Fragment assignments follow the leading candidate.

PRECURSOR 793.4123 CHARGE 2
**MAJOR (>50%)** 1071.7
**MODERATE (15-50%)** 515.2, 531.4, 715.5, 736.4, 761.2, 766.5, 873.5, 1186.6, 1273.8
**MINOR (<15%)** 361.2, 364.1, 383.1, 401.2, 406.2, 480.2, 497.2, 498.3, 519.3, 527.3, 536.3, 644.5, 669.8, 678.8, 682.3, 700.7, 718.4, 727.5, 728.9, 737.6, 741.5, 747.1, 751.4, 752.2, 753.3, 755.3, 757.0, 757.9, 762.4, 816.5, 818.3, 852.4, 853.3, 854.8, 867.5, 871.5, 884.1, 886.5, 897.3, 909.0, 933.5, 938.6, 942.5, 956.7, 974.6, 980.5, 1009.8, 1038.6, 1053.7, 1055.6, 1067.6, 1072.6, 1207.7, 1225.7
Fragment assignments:
m/z 361.2: y3 +SVR
m/z 531.4: y5 +GI
m/z 644.5: y6 +L
m/z 715.5: y7 +A
m/z 816.5: y8 +T
m/z 873.5: y9 +G
m/z 974.6: y10 +T
m/z 1071.7: y11 +P
m/z 536.3: y11(2+)
m/z 1186.6: y12 +D
m/z 1273.8: y13 +S
m/z 736.4: y15(2+) +PT
m/z 515.2: b5
m/z 871.5: b9
m/z 942.5: b10 +A
m/z 1055.6: b11 +L
m/z 1225.7: b13 +GI
m/z 1053.7: y11-H2O
m/z 383.1: b4-NH3
m/z 497.2: b5-H2O
m/z 753.3: b8-NH3
m/z 1038.6: b11-NH3
m/z 1207.7: b13-H2O
m/z 1072.6: y11+i
Peptide: NPTSDPTGTALGISVR
Conf.: 99%
Mods: none
Elemental formula: C66H112N20O25
Termini: one end was not made by the enzyme
Residues whose order the peaks leave open: P2-T3, G12-I13, S14-R16

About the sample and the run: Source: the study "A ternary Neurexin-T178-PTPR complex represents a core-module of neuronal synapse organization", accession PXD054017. Species in the dataset: Mus musculus and Rattus norvegicus. Recorded for this sample: material: brain membrane fraction; genotype: HA-CBLN1 knock-in; treatment: affinity purification with anti-HA-CBLN1; method: Orbitrap Elite, CID top10. The protein sample was treated with trypsin for digestion. The fragment scans are low resolution (about ±0.5 m/z).